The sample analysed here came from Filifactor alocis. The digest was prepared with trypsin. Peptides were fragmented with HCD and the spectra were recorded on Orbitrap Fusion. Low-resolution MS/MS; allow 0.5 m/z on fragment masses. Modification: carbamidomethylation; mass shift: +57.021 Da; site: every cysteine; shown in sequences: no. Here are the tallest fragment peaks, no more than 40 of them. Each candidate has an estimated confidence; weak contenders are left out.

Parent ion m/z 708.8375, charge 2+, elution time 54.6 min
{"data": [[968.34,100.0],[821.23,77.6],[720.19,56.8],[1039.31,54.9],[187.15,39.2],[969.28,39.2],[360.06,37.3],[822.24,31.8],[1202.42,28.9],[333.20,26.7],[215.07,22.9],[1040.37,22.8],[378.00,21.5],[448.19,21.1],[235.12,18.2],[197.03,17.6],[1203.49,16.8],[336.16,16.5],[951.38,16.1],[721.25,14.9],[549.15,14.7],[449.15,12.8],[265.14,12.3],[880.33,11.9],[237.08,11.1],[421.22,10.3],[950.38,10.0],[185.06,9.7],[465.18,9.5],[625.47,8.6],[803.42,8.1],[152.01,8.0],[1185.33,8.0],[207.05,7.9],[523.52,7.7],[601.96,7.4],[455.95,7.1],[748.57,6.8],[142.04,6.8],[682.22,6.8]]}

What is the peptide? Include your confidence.
LTYAFTGNTDGEK (confident)

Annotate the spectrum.
187.15	a(2)
197.03	b(2)-H2O
215.07	b(2)
333.20	y(3)
360.06	b(3)-H2O
378.00	b(3)
421.22	a(4)
448.19	y(4)
449.15	b(4)
549.15	y(5)
601.96	y(11)^2
720.19	y(7)
721.25	y(7) iso1
821.23	y(8)
822.24	y(8) iso1
950.38	y(9)-H2O
951.38	b(9)-H2O
968.34	y(9)
1039.31	y(10)
1040.37	y(10) iso1
1185.33	y(11)-NH3
1202.42	y(11)
1203.49	y(11) iso1